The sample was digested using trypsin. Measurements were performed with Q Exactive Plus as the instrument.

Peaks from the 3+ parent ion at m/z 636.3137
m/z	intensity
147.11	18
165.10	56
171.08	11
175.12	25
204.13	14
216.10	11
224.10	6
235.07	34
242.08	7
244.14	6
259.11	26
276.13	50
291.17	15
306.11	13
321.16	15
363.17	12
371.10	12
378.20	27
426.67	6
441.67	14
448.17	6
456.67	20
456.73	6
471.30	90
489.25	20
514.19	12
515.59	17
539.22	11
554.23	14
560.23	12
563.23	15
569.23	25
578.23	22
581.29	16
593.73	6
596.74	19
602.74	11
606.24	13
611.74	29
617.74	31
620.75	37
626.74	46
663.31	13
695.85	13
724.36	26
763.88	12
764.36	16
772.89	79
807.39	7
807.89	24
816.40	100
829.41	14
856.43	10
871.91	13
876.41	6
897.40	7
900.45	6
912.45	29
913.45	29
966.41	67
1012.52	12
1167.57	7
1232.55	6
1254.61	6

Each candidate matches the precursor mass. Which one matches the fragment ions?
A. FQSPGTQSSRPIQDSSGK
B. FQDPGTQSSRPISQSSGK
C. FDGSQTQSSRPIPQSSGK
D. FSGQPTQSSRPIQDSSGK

A, i.e. FQSPGTQSSRPIQDSSGK.

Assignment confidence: 99%
Fragment annotation:
  816.40 y16++
  772.89 y15++
  276.13 b2
  378.20 y4
  259.11 b2-NH3
  724.36 y14++
  807.89 y16-NH3++
  147.11 y1
  515.59 y15+++
  764.36 y15-NH3++
  581.29 y11++
  291.17 y3
  204.13 y2
  695.85 y13++
  871.91 b17-H2O++
  363.17 b3
  763.88 y15-H2O++
  807.39 y16-H2O++